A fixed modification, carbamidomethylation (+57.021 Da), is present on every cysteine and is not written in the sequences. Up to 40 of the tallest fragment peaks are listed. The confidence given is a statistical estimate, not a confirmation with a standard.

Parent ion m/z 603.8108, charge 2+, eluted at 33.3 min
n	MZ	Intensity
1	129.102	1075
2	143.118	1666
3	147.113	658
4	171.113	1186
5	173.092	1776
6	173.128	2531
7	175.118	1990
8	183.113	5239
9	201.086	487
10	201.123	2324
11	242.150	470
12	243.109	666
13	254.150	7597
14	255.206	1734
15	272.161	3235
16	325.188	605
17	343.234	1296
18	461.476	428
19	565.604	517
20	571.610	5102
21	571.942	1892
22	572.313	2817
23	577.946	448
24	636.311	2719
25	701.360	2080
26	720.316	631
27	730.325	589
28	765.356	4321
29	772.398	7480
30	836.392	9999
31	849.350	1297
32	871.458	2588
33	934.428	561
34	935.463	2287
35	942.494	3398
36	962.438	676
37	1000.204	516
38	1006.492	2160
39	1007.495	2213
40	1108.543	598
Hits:
- VTAVAESQVM[Oxidation]R | 99%
Modifications: oxidation on M10; Theoretical neutral mass: 1205.6074 Da; Cleavages seen: 6 of 10; Observed mass: 1205.607 Da
Peak assignments: 143.118 int. AV-CO, 171.113 int. AV, 173.092 int. TA, 173.128 a2, 175.118 y1, 183.113 b2-H2O, 201.086 int. AE, 201.123 b2, 242.150 int. AVA, 254.150 b3-H2O, 272.161 b3, 572.313 y5-CH4SO, 636.311 y5, 701.360 y6-CH4SO, 765.356 y6, 772.398 y7-CH4SO, 836.392 y7, 871.458 y8-CH4SO, 935.463 y8, 942.494 y9-CH4SO, 1006.492 y9, 1007.495 y9 iso1

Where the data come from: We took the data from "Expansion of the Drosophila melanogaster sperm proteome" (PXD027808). Sample source (organism): Drosophila melanogaster. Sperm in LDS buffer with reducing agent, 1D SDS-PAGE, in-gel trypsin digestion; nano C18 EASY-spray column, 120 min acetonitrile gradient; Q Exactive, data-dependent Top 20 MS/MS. The sample: strain: w1118; material: sperm from seminal vesicles; time: 7 days old; medium: cornmeal medium. The proteins underwent trypsin digestion. Mass spectrometer: Q Exactive.